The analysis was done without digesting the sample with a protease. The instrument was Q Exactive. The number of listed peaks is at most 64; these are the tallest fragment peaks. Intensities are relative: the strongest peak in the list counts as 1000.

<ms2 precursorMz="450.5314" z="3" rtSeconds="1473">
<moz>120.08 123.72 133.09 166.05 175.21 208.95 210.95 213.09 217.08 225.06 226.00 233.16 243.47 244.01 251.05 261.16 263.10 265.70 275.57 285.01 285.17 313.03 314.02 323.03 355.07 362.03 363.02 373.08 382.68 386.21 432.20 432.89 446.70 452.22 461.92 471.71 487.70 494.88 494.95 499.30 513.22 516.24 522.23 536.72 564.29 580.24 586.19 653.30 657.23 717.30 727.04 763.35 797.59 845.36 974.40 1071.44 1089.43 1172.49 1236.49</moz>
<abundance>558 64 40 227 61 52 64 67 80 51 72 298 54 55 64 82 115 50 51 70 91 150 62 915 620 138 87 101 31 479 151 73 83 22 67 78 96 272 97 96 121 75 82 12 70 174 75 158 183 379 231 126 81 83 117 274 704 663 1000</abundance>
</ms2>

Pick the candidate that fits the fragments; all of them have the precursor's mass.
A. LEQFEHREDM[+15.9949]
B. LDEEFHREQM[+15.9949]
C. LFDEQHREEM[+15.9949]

Answer C: LFDEQHREEM[+15.9949]. How many b and y ions match? 2 for A, 3 for B and 9 for C.

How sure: 0.99
What each peak is: 1236.49: y9, 1089.43: y8, 1172.49: y9-CH4SO, 120.08: immonium F, 717.30: y5, 233.16: a2, 166.05: y1, 580.24: y4, 653.30: y5-CH4SO, 974.40: y7, 487.70: y7 2+, 845.36: y6, 261.16: b2, 516.24: y4-CH4SO